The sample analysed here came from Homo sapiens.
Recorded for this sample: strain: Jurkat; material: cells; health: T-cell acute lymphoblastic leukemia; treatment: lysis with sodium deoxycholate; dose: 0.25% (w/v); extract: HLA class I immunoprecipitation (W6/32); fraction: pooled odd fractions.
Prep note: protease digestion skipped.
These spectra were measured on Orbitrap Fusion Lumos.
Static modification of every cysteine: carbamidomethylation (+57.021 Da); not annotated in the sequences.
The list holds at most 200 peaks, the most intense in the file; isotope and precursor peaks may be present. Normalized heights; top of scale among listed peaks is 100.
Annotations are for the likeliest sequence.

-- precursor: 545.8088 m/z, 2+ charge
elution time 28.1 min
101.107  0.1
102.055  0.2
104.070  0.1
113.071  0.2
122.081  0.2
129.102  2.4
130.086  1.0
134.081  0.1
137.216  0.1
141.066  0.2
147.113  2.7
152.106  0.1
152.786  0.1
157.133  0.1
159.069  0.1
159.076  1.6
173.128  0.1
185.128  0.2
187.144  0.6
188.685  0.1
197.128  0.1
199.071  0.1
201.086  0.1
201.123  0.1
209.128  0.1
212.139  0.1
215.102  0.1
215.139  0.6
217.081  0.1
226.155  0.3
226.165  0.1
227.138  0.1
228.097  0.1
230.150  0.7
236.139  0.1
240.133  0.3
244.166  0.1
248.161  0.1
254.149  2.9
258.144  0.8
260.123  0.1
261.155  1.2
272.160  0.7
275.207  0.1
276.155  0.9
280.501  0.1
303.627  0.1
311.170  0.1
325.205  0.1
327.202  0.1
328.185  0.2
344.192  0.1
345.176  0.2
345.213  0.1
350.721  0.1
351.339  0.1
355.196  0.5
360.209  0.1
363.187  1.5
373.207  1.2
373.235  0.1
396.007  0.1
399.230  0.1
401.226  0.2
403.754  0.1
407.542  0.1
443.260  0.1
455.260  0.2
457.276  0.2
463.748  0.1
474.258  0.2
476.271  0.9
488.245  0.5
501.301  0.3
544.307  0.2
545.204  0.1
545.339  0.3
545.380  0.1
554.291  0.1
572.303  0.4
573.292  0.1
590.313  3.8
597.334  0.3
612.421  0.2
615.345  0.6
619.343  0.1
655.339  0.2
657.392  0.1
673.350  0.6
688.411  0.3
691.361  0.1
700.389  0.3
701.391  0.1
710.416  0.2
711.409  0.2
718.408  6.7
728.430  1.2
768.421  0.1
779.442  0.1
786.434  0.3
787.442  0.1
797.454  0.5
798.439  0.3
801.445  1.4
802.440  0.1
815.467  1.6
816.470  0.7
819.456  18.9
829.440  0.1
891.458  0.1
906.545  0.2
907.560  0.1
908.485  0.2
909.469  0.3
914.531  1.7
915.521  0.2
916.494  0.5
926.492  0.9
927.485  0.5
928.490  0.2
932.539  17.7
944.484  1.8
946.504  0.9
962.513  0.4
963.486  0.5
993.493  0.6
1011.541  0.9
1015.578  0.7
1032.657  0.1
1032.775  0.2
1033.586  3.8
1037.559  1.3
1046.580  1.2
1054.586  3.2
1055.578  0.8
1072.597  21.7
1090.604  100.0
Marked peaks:
imm. K 101.107
imm. E 102.055
y1-18 129.102
y1-17 130.086
b2-18 141.066
y1 147.113
b2 159.076
a3 244.166
b3-18 254.149
y2-18 258.144
b3 272.160
y2 276.155
int(TKN) 344.192
y3-18 345.176
a4 345.213
b4-18 355.196
y3 363.187
b4 373.207
b8-18^2+ 399.230
y7-18^2+ 401.226
int(KNLS) 443.260
int(LTKN) 457.276
b9-18^2+ 463.748
y4 476.271
b5 501.301
y5-18 572.303
y5-17 573.292
y5 590.313
b6-18 597.334
b6 615.345
b7-18 710.416
b7-17 711.409
y6 718.408
b7 728.430
b8-18 797.454
b8-17 798.439
y7-18 801.445
b8 815.467
b8 isotope 816.470
y7 819.456
y8-18 914.531
y8-17 915.521
b9-18 926.492
y8 932.539
y9-18 1015.578
y9 1033.586
prec 1090.604
First choice: GTLTKNLSEK [99%]
Modifications: none | Explained intensity: 79% | Bond coverage: 9 of 9 | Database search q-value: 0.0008 | Species: Homo sapiens | Order not shown by the fragments: none